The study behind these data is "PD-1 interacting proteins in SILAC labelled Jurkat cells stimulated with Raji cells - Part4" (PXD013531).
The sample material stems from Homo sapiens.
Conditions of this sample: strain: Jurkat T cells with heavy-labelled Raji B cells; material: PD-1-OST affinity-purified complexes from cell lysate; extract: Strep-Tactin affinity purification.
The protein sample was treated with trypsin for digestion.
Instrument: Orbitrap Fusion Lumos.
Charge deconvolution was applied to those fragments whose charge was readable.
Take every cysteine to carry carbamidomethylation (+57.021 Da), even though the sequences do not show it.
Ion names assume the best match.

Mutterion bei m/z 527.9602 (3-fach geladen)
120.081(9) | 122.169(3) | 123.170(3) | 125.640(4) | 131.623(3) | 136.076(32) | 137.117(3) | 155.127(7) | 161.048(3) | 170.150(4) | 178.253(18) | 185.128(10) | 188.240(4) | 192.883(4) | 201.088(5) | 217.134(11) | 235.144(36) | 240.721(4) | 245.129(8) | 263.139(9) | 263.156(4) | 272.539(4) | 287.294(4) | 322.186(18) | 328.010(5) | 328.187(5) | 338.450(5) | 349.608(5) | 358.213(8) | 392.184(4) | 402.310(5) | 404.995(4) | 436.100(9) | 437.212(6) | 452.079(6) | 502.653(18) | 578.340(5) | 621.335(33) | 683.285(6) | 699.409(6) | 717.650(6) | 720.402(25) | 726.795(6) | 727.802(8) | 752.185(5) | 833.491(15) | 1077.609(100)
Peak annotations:
185.128: y1
322.186: y2
437.212: y3
621.335: y5
720.402: y6
833.491: y7
1077.609: y9
263.139: b2
392.184: b3
245.129: b2-H2O
235.144: a2
358.213: internal LPF
120.081: immonium F
136.076: immonium Y
Peptide: VYELPFLVALDHR[Label:13C(6)15N(4)]
Match probability: 99%
Close rivals: none found
Modified residues: a heavy SILAC label on R13 | Calculated monoisotopic mass: 1580.8590 Da | Protein: Diacylglycerol lipase-beta (DAGLB, Q8NCG7) | Protein's organism: Homo sapiens